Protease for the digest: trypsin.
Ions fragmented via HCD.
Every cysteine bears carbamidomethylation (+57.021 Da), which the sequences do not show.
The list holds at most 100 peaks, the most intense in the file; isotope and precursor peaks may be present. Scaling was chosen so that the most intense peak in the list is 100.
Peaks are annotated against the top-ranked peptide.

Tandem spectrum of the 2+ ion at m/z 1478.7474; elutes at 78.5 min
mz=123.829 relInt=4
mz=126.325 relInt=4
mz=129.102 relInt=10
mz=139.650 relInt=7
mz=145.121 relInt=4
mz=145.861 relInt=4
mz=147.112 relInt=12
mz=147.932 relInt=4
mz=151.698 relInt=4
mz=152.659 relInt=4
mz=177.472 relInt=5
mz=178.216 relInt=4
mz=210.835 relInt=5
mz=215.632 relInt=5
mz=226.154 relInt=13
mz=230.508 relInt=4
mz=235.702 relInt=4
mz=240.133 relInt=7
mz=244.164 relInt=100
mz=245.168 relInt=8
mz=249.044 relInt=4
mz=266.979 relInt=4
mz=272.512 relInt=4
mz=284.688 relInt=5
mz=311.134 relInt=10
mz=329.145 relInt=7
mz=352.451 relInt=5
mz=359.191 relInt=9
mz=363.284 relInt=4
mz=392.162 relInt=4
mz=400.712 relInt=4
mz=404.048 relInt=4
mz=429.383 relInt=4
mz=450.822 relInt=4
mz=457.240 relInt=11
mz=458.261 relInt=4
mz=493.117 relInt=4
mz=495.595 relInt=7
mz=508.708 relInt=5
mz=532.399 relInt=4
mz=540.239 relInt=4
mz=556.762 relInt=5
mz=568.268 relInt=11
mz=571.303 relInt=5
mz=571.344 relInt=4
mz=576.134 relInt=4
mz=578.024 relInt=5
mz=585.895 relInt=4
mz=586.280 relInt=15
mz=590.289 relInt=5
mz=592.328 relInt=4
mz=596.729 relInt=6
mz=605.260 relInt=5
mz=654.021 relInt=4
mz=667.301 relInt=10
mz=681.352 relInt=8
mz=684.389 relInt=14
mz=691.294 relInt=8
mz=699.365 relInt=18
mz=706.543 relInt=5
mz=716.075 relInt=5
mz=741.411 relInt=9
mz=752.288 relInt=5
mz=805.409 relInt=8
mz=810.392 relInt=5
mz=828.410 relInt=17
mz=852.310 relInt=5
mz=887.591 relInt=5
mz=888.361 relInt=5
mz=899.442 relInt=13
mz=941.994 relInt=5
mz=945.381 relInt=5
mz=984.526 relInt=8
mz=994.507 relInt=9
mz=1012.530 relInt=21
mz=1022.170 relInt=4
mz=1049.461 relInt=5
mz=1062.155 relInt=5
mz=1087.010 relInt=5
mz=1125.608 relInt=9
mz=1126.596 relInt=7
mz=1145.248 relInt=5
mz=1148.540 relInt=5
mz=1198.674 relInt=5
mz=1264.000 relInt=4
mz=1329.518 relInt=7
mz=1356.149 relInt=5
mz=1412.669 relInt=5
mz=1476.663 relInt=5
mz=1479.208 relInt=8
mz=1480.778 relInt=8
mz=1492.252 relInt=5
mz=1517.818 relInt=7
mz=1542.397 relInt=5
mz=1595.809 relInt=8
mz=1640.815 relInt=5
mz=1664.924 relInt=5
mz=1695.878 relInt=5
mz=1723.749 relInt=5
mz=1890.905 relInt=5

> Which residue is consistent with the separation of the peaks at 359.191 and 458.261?
The residue matching the gap of 99.070 is valine (V), residue mass 99.068.

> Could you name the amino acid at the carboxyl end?
K (lysine).

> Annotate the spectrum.
147.112  y1
244.164  y2
359.191  y3
458.261  y4
571.344  y5
805.409  y7
1049.461  y9
1148.540  y10
1476.663  y13
329.145  b3
457.240  b4
586.280  b5
699.365  b6
828.410  b7
899.442  b8
1012.530  b9
1125.608  b10
1480.778  b13
1595.809  b14
129.102  y1-H2O
226.154  y2-H2O
741.411  y7-CH4SO
311.134  b3-H2O
568.268  b5-H2O
681.352  b6-H2O
810.392  b7-H2O
994.507  b9-H2O
984.526  a9
245.168  y2 iso1

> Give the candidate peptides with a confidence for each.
{"EAQKELEALIQNLDNVVEDSM(ox)LVDPK": "very strong, 99%"}

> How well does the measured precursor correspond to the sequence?
Theoretical m/z = 1478.7446, thus error = +1.9 ppm.